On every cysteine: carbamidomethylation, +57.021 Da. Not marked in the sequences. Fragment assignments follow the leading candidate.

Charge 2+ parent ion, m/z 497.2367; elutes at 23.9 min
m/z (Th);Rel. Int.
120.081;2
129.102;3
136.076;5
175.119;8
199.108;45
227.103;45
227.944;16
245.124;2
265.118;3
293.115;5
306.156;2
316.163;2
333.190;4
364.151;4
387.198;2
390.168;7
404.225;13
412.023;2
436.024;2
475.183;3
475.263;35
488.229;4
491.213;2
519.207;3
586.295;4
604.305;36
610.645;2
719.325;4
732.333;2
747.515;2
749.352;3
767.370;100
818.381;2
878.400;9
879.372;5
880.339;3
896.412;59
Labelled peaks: y1 175.119; y3 333.190; y4 404.225; y5 475.263; y6 604.305; y7 767.370; y8 896.412; b2 227.103; b3 390.168; b4 519.207; y2-NH3 245.124; y3-NH3 316.163; y4-NH3 387.198; y6-H2O 586.295; y7-H2O 749.352; y8-H2O 878.400; a2 199.108; a4 491.213; precursor-H2O++ 488.229; int EY-CO 265.118; int EY 293.115; int YEA 364.151; immonium Y 136.076
Sequence: PEYEAAASR - firm, 99%
Modifications: none
Monoisotopic mass: 992.4563 Da
Precursor mass error: +2.5 ppm
Explained intensity: 89%
Cleavages seen: 7 of 8
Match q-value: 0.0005
Taxon: Heterocephalus glaber
Order not fixed by the main ion series: A7-S8

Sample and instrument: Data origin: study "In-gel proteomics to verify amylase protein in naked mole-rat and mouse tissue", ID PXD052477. The study covers Mus musculus and Heterocephalus glaber. Recorded for this sample: extract: in-gel tryptic digest. The digest was prepared with trypsin. Instrument = Orbitrap Exploris 480; fragmentation = HCD.